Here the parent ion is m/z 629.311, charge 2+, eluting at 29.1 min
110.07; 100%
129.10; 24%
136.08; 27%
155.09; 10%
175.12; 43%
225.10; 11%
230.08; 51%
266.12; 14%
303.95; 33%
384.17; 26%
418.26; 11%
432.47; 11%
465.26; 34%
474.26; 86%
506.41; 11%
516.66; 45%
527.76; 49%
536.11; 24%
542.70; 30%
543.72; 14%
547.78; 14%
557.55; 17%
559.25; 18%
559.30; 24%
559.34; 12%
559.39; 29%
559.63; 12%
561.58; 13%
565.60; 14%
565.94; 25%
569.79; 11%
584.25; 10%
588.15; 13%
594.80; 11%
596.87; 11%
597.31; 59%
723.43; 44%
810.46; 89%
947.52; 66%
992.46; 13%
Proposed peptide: YM[+15.9949]HSAQVIHR
Confidence: 99%
PTMs: oxidation on M2
Formula: C54H84N18O15S
Theoretical neutral mass: 1256.6084 Da
Explained intensity: 52%
Backbone bonds with an ion: 5 of 9
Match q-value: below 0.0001
Protein: Mitogen-activated protein kinase 7 (Mapk7, Q9WVS8)
Location: 172-181
Protein's organism: Mus musculus
Observed mass: 1256.607 Da
Annotation: 110.07: Imm-H, 136.08: Imm-Y, 175.12: y1+, 225.10: internal-HS, 384.17: b3-CH4SO+, 465.26: y8-H2O++, 474.26: y8++, 547.78: y9++, 597.31: precursor-CH4SO++, 723.43: y6+, 810.46: y7+, 947.52: y8+

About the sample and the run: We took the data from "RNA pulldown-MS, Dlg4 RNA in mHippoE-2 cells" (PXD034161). The sample comes from Mus musculus. Digestion protease: trypsin. Note that the instrument was Q Exactive HF.